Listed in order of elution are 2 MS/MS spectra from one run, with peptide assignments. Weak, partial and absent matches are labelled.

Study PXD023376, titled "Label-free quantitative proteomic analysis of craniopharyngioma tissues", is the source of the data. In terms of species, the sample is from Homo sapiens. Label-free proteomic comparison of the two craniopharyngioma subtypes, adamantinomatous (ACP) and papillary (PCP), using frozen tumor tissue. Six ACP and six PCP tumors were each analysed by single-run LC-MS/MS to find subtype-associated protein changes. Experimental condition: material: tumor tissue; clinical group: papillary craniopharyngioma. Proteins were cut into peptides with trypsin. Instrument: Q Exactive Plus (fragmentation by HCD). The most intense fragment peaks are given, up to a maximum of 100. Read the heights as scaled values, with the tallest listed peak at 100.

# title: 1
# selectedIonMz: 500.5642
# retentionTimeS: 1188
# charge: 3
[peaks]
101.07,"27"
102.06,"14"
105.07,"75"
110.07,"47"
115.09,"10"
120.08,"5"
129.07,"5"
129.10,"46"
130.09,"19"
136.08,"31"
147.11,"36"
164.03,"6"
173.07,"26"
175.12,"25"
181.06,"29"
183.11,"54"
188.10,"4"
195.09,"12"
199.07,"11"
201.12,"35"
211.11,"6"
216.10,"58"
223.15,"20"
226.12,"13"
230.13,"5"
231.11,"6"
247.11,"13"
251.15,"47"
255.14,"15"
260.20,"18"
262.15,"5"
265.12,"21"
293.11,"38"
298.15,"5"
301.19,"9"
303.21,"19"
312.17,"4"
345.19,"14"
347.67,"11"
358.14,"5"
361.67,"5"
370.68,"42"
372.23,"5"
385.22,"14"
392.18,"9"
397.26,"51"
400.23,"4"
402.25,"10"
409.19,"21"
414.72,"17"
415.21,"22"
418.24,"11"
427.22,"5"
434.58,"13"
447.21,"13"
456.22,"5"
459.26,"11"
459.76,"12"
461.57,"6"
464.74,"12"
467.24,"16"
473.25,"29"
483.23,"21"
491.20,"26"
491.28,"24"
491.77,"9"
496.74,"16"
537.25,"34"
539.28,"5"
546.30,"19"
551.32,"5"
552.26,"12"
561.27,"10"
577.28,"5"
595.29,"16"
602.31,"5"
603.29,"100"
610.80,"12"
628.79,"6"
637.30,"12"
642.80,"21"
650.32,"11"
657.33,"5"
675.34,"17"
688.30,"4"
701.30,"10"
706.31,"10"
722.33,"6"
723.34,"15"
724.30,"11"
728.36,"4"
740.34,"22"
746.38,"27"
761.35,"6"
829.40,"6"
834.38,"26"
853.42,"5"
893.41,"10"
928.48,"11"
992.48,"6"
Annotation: 147.11 y1 +K, 303.21 y2 +R, 418.24 y3 +N[Deamidated], 546.30 y4 +Q, 675.34 y5 +E, 746.38 y6 +A, 893.41 y7 +M[Oxidation], 447.21 y7^2, 992.48 y8 +V, 496.74 y8^2, 561.27 y9^2 +E, 642.80 y10^2 +Y, 216.10 b2 +SQ, 129.10 y1-H2O, 130.09 y1-NH3, 400.23 y3-H2O, 657.33 y5-H2O, 415.21 y7-CH4SO^2, 928.48 y8-CH4SO, 464.74 y8-CH4SO^2, 552.26 y9-H2O^2, 610.80 y10-CH4SO^2, 199.07 b2-NH3, 761.35 b7-CH4SO, 188.10 a2, 101.07 Imm-Q, 102.06 Imm-E, 136.08 Imm-Y
Candidate peptides: {"SQYEVM[Oxidation]AEQN[Deamidated]RK": "secure, 98%"}
Chemical formula: C61H98N18O24S
Precursor mass error: -1.0 ppm
Intensity explained: 29%
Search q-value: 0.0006

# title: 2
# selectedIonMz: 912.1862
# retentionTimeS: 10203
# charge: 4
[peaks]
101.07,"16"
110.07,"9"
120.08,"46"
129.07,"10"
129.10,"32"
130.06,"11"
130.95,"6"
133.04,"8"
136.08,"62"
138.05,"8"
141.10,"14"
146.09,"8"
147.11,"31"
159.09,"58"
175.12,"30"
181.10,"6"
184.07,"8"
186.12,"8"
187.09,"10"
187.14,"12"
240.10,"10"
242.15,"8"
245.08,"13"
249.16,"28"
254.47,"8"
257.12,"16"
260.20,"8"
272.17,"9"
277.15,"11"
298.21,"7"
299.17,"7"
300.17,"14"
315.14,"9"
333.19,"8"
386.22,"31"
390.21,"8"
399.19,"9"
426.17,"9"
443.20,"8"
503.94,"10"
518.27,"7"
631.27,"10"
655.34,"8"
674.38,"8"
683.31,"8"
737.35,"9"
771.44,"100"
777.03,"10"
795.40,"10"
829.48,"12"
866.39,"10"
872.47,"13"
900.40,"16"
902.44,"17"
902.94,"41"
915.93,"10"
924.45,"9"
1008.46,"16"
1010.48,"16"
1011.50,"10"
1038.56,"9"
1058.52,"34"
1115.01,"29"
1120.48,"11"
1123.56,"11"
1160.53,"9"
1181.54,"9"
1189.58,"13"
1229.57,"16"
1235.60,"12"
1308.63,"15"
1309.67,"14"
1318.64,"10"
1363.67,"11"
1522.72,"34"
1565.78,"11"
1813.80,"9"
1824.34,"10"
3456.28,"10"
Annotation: 175.12 y1 +R, 674.38 y6, 771.44 y7 +P, 386.22 y7^2, 872.47 y8 +T, 1189.58 y11 +MDA, 1318.64 y12 +E, 866.39 b14^2, 915.93 b15^2 +V, 1008.46 b17^2 +GQ, 1115.01 b19^2 +VN, 186.12 y3-H2O^2, 1813.80 b15-NH3, 101.07 Imm-Q, 110.07 Imm-H, 120.08 Imm-F
Candidate peptides: {"KNHEEEMKEFSN[Deamidated]QVVGQVNVEMDATPGIDLTR": "uncertain, 40%", "KN[Deamidated]HEEEMKEFSNQVVGQVNVEMDATPGIDLTR": "uncertain, 40%", "KNHEEEMKEFSNQ[Deamidated]VVGQVNVEMDATPGIDLTR": "outside chance, 5%", "none of these": "outside chance, 15%"}